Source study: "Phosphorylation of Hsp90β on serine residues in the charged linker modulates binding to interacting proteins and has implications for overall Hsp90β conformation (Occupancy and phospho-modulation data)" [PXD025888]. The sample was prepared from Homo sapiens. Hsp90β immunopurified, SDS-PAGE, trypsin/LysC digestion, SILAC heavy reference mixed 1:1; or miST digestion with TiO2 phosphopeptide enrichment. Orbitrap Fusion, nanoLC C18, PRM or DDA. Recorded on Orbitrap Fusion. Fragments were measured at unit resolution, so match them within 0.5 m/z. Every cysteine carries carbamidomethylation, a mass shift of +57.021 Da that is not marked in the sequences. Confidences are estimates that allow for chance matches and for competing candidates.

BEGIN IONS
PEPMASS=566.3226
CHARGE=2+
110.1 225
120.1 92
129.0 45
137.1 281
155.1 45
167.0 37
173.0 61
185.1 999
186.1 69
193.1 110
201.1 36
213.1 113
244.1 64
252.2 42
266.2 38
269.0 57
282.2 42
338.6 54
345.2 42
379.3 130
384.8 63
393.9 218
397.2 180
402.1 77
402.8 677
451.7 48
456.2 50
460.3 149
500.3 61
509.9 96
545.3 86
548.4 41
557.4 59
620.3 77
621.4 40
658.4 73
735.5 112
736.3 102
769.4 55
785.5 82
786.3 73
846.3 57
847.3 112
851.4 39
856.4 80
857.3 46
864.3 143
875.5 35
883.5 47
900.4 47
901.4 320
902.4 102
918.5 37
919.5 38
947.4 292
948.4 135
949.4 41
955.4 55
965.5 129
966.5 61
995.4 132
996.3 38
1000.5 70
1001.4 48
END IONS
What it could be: {"IVDQIR[Label:13C(6)15N(4)]PDR[Label:13C(6)15N(4)]": "firm"}
Calculated monoisotopic mass: 1130.6311 Da; Neutral mass: 1130.631 Da; Residues whose order the peaks leave open: I5-R6, P7-D8
Fragment annotation: 167.0 y1-H2O, 185.1 y1 or a2, 213.1 b2, 379.3 y3-H2O, 393.9 y6-H2O++, 397.2 y3, 402.8 y6++, 456.2 b4, 460.3 y7++, 509.9 y8++, 545.3 y4-H2O, 557.4 parent-H2O++, 658.4 y5-H2O, 735.5 b6, 947.4 b8, 948.4 b8 13C, 1000.5 y8-H2O, 1001.4 y8-H2O 13C